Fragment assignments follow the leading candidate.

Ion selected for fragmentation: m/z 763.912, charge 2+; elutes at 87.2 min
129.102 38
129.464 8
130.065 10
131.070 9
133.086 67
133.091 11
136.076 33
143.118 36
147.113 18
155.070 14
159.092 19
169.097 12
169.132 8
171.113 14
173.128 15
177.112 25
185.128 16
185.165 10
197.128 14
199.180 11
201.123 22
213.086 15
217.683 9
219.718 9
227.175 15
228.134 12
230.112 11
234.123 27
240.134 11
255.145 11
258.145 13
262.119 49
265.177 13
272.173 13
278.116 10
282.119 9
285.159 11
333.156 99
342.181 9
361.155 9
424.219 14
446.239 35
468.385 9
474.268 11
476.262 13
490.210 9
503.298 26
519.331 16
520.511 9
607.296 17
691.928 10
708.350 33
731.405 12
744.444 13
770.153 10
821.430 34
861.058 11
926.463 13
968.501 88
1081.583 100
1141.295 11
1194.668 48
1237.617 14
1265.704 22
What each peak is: 272.173 [y2+ +PR] | 476.262 [y4+ +GF] | 607.296 [y5+ +M] | 708.350 [y6+ +T] | 821.430 [y7+ +I] | 968.501 [y8+ +F] | 1081.583 [y9+ +I] | 1194.668 [y10+ +I] | 1265.704 [y11+ +A] | 262.119 [b2+ +NF] | 333.156 [b3+ +A] | 446.239 [b4+ +I] | 255.145 [y2-NH3+] | 234.123 [a2+] | 185.128 [int(AI)] | 199.180 [int(II-CO)] | 227.175 [int(II)]
Assignment: NFAIIFITMGFPR
Match probability: 99%
PTMs: none
Theoretical neutral mass: 1525.8115 Da
Cleavages seen: 9 of 12
Species: Drosophila melanogaster
Measured neutral mass: 1525.809 Da

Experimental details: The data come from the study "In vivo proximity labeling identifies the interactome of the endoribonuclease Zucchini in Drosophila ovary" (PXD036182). The sample was sourced from Drosophila melanogaster. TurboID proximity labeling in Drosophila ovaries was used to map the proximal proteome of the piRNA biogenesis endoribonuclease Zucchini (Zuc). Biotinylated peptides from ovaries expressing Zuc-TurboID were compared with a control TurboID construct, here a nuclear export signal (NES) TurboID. The protease used was trypsin. MS instrument: Orbitrap Eclipse | fragmentation: HCD.